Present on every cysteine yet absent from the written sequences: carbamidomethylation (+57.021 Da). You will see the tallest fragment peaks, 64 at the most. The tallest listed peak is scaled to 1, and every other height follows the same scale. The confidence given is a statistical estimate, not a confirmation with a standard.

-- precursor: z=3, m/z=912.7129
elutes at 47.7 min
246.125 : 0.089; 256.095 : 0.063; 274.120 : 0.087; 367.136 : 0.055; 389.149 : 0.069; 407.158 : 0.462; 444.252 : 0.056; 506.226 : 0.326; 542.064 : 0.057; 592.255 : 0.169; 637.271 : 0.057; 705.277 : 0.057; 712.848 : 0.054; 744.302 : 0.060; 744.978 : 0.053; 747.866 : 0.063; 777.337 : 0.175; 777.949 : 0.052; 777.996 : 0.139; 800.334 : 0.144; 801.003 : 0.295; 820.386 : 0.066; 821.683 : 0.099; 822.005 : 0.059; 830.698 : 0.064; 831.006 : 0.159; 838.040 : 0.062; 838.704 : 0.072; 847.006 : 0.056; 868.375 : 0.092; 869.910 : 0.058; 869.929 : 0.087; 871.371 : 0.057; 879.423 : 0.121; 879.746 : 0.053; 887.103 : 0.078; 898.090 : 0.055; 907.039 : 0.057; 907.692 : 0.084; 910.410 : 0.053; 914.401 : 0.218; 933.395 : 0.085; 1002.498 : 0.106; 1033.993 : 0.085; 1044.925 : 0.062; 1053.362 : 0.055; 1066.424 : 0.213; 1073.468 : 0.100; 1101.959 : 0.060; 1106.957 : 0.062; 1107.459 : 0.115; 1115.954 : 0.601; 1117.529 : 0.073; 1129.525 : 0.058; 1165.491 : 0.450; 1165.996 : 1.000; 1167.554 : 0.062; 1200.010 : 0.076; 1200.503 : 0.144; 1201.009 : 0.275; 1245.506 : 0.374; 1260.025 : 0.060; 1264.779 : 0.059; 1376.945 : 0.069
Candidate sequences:
* AKS[+79.9663]PQPPVEEEDEHFDDTVVCLD (0.90)
Calculated monoisotopic mass: 2735.1310 Da
Backbone bonds with an ion: 5 of 22
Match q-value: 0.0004
Taxon: Homo sapiens
Assignments:
- b20²⁺ 13C, 1165.996
- b19²⁺, 1115.954
- y3, 407.158
- b20²⁺, 1165.491
- b21²⁺, 1245.506
- y4, 506.226
- b18²⁺, 1066.424
- b19-H2O²⁺ 13C, 1107.459
- y3-H2O, 389.149
- b19-H2O²⁺, 1106.957
- precursor-NH3³⁺, 907.039
- b3, 367.136

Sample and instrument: The sample derives from Homo sapiens. The peptides result from digestion with trypsin. What were the spectra measured on? autoflex.